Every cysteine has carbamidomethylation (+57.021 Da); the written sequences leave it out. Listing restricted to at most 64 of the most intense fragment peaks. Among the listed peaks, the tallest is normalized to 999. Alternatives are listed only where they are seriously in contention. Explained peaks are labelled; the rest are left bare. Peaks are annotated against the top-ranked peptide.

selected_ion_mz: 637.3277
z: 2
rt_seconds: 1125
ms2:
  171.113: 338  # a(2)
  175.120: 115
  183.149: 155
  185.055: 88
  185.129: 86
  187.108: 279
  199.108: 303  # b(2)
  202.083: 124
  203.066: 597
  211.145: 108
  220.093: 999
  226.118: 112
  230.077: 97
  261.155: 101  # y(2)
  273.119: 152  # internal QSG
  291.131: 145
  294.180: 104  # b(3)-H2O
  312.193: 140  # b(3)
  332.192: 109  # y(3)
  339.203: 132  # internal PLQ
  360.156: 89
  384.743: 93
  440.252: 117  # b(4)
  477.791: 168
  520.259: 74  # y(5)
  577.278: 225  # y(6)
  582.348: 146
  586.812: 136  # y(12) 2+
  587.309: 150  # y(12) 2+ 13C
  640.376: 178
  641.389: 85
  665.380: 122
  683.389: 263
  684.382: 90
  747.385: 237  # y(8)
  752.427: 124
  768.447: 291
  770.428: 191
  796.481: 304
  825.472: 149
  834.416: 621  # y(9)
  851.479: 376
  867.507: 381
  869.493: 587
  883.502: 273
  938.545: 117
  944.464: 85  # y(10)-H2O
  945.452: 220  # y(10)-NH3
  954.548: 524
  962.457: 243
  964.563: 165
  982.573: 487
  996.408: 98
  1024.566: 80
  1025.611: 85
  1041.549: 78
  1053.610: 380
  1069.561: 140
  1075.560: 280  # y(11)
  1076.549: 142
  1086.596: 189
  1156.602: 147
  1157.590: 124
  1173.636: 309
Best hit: TPLQSGLGGMANK (strong)
Formula: C53H92N16O18S | Precursor mass error: -6.9 ppm | Bond coverage: 9 of 12 | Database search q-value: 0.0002 | Source protein: IQ domain-containing protein N (IQCN, A0A8U0S9D6) | Measured neutral mass: 1272.641 Da

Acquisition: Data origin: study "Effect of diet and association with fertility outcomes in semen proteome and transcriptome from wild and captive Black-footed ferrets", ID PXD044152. Sampled organism(s): Mustela nigripes. Sample conditions: material: semen (pooled by diet group); method: C18 nanoLC 60 min, Orbitrap Exploris 480, data-dependent acquisition. The proteins had been digested by trypsin.